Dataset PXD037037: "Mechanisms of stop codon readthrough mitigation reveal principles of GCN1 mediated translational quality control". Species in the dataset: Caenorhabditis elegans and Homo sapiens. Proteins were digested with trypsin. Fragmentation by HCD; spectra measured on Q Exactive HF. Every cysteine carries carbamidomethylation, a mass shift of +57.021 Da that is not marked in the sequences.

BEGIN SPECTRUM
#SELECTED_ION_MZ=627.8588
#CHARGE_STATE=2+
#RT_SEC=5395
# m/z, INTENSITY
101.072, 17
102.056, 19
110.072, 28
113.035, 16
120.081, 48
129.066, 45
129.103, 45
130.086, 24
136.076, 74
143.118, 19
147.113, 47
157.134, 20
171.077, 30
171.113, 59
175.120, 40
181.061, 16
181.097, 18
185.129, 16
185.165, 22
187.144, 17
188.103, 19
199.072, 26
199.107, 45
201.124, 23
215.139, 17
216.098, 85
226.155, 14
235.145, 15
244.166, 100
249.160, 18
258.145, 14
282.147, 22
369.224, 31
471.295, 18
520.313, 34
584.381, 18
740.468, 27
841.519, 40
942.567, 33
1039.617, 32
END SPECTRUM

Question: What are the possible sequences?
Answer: TNPTTGVINLPK (prob. 0.99)

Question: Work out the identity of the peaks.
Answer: 129.103: y1-H2O, 130.086: y1-NH3, 147.113: y1, 171.113: int(PT-CO), 181.097: int(PT-H2O), 188.103: a2, 199.072: b2-NH3, 199.107: int(PT), 216.098: b2, 226.155: y2-H2O, 244.166: y2, 258.145: int(TGV), 471.295: y4, 520.313: y10^2, 584.381: y5, 740.468: y7, 841.519: y8, 942.567: y9, 1039.617: y10

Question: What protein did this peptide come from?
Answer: IST1 homolog (istr-1, G5ECX8, Caenorhabditis elegans), residues 326 to 337.

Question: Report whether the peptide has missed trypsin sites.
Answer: No.